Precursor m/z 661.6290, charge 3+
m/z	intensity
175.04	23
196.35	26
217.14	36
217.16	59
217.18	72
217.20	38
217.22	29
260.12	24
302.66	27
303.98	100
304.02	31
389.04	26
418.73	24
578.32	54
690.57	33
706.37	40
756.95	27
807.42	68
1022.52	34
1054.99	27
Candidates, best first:
* PASGANGDGSM[Oxidation]SQTQSGSTVK 0.60
Observed mass: 1981.865 Da
Marked peaks: 578.32: y6+, 706.37: y7+, 807.42: y8+, 1022.52: y10+

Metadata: The biological source of the sample is Danio rerio. The sample: material: photoreceptor outer segments (retina); genotype: bbs1 knockout; time: adult, 5 months; extract: sucrose gradient enriched outer segments. Proteolysis: trypsin. The mass spectrometer used was Q Exactive HF, with HCD as the fragmentation method.